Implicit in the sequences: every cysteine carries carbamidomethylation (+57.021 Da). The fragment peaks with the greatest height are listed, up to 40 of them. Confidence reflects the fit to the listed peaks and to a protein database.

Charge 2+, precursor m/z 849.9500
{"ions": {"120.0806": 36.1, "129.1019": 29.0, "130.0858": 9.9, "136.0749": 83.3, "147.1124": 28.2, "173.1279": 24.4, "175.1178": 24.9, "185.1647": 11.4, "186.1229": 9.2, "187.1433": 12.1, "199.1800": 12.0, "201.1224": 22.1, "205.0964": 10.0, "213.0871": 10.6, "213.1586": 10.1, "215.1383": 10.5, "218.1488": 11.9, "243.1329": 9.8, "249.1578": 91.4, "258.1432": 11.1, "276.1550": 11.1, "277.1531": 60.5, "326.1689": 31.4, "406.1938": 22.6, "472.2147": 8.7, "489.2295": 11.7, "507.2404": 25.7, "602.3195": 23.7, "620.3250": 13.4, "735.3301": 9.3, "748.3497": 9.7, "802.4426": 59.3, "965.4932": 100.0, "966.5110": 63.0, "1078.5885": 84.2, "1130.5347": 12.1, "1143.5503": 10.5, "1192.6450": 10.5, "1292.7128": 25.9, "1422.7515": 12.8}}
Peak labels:
| m/z | ion |
|---|---|
| 147.1124 | y1 |
| 218.1488 | y2 |
| 802.4426 | y7 |
| 965.4932 | y8 |
| 1078.5885 | y9 |
| 1292.7128 | y11 |
| 277.1531 | b2 |
| 406.1938 | b3 |
| 507.2404 | b4 |
| 620.3250 | b5 |
| 129.1019 | y1-H2O |
| 130.0858 | y1-NH3 |
| 201.1224 | y2-NH3 |
| 489.2295 | b4-H2O |
| 602.3195 | b5-H2O |
| 249.1578 | a2 |
| 187.1433 | int. TL-CO |
| 215.1383 | int. TL |
| 243.1329 | int. LE |
| 472.2147 | int. SQQQ |
| 136.0749 | immonium Y |
Best match: YLETLLYSQQQLAK picked at isotope +1
Probability correct: 90%
Runners-up: none found
Formula: C78H124N18O24
Neutral mass: 1697.885 Da (M+1 peak)

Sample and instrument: Species sampled: Homo sapiens. Conditions of this sample: run type: fraction series; strain: HEK293; material: cells; dose: 1 mg peptide; fraction: 03. The proteins had been digested by trypsin. The experiment used HCD for fragmentation.